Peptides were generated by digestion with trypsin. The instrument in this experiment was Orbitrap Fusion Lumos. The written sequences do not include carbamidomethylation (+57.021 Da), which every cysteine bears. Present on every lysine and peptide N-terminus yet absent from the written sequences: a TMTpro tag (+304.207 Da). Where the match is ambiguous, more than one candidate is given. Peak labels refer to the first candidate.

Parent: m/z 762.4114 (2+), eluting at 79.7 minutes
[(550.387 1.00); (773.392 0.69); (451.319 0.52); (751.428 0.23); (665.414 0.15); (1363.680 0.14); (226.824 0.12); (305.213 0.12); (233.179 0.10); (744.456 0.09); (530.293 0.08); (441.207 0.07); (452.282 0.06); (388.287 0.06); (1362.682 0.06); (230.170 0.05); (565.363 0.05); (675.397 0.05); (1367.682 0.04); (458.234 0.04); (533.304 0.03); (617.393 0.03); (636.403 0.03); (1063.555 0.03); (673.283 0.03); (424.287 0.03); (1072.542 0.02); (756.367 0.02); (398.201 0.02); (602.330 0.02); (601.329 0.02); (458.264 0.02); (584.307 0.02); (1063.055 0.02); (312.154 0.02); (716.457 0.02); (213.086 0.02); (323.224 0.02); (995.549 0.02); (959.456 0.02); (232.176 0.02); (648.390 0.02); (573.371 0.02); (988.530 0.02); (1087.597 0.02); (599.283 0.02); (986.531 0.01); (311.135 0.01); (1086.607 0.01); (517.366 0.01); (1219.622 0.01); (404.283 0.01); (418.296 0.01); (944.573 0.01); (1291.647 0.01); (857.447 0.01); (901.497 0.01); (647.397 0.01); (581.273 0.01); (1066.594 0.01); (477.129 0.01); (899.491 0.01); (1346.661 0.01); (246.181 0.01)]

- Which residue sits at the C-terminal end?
  R, that is, arginine.

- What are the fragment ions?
  305.21 intact tag, 424.29 a1, 441.21 y4-17, 452.28 b1, 458.23 y4, 565.36 b2, 599.28 internal-PFAPGE, 636.40 b3, 751.43 b4, 756.37 y7-17, 773.39 y7, 959.46 y9, 995.55 b6, 1066.59 b7, 1072.54 y10

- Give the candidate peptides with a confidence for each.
  FIADPFAPGER
Conf.: near certain
Close rivals: none in contention

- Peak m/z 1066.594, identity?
  The peak at m/z 1066.594 belongs to b7, i.e. the first 7 residues (FIADPFA), charge 1+.